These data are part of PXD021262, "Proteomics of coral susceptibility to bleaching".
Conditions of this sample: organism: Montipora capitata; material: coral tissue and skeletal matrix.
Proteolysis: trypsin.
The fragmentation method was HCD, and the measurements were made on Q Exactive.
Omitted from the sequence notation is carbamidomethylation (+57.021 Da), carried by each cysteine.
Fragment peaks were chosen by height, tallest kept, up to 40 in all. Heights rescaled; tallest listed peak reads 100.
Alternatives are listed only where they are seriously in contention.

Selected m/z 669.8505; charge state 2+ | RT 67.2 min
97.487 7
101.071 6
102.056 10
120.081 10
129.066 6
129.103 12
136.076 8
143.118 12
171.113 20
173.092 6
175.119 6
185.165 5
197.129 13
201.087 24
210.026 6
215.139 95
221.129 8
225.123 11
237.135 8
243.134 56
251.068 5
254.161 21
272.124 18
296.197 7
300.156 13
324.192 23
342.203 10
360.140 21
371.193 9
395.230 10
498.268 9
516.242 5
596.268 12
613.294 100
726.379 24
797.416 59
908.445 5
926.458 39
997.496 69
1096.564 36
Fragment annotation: 102.056: a1, 143.118: internal-VA-CO, 171.113: internal-VA, 173.092: internal-AE-CO, 201.087: internal-AE, 215.139: a2, 225.123: b2-H2O, 243.134: b2, 254.161: internal-PR, 272.124: internal-AEA, 300.156: internal-VAE, 324.192: b3-H2O, 342.203: b3, 360.140: y3, 371.193: internal-VAEA, 395.230: b4-H2O, 516.242: y4, 596.268: y5-NH3, 613.294: y5, 726.379: y6, 797.416: y7, 908.445: y8-H2O, 926.458: y8, 997.496: y9, 1096.564: y10
Peptide candidates:
* EIVAEAIPRPED, 0.99
Mods: none
Mass error: +2.8 ppm
Intensity explained: 86%
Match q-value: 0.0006
Precursor neutral mass: 1337.686 Da
Peptide ends: one end was not made by the enzyme